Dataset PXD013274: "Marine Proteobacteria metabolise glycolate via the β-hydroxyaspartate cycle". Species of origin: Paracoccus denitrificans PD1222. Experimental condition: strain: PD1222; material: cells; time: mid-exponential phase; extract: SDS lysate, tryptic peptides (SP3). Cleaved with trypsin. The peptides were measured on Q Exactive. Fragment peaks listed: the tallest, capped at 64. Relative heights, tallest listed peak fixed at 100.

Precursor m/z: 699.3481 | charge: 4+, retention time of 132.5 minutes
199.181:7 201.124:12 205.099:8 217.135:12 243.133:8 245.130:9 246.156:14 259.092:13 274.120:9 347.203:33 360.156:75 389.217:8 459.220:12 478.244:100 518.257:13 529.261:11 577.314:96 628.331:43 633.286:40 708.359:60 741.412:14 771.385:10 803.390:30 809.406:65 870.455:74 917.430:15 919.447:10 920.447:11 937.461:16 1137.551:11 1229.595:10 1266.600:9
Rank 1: VKDDGILEPFDVSLEEAQTMVMTAR [0.99]
PTMs: none | Elemental formula: C120H196N30O42S2 | Monoisotopic mass: 2793.3565 Da | Precursor error: +2.4 ppm | Intensity explained: 81% | Bonds covered: 13 of 24 | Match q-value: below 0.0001 | Organism: Paracoccus denitrificans | Measured neutral mass: 2793.363 Da
What each peak is:
199.181 7 unknown
201.124 12 internal-SL
205.099 8 unknown
217.135 12 internal-PF-CO
243.133 8 internal-LE
245.130 9 internal-PF
246.156 14 y2
259.092 13 internal-EE
274.120 9 unknown
347.203 33 y3
360.156 75 internal-PFD
389.217 8 unknown
459.220 12 unknown
478.244 100 y4
518.257 13 unknown
529.261 11 unknown
577.314 96 y5
628.331 43 b6
633.286 40 unknown
708.359 60 y6
741.412 14 b7
771.385 10 unknown
803.390 30 unknown
809.406 65 y7
870.455 74 b8
917.430 15 unknown
919.447 10 y8-H2O
920.447 11 y8-NH3
937.461 16 y8
1137.551 11 y10
1229.595 10 b11
1266.600 9 y11